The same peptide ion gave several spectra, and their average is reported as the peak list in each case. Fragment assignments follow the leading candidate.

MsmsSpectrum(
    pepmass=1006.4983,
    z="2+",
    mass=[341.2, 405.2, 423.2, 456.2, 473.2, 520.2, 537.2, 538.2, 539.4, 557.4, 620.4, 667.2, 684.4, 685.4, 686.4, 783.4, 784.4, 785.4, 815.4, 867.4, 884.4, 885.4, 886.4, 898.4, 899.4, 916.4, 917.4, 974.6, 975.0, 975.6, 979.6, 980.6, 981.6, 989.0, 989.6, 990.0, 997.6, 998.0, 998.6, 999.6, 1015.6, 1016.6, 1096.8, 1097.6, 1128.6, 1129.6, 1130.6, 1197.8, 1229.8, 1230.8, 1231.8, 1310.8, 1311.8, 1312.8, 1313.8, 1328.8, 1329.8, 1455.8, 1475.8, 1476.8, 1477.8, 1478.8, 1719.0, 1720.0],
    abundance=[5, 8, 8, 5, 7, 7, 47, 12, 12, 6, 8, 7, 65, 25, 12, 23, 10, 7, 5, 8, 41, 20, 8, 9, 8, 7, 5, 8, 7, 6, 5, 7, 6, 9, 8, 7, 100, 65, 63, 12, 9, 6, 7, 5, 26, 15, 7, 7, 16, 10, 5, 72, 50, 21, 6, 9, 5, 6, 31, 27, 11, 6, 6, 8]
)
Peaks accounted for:
ion	m/z
y3 +EM(+15.99)K	423.2
y4 +N	537.2
y5 +F	684.4
y6 +V	783.4
y7 +T	884.4
y10 +TVL	1197.8
y12 +EE	1455.8
b6	557.4
b7 +E	686.4
b8 +E	815.4
b9 +T	916.4
b10 +V	1015.6
b11 +L	1128.6
b12 +T	1229.8
b13 +V	1328.8
b14 +F	1475.8
b16 +NE	1719.0
y3-H2O	405.2
y4-NH3	520.2
y7-NH3	867.4
y8-H2O	979.6
y8-NH3	980.6
b9-H2O	898.4
b13-H2O	1310.8
y4 M+1	538.2
y5 M+1	685.4
y6 M+1	784.4
y7 M+1	885.4
b9 M+1	917.4
b10 M+1	1016.6
b11 M+1	1129.6
b12 M+1	1230.8
b13-H2O M+1	1311.8
b13 M+1	1329.8
b14 M+1	1476.8
b16 M+1	1720.0
Call: (+42.01)-ASGVTVEETVLTVFNEM(+15.99)K (prob. 0.99)
Modified residues: acetylation on the N-terminus and oxidation on M17 | Calculated monoisotopic mass: 2010.9820 Da | Intensity explained: 60% | Cleavages seen: 11 of 17

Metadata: The sample derives from Danio rerio. Fragmentation: CID. Fragments were measured at unit resolution, so match them within 0.5 m/z.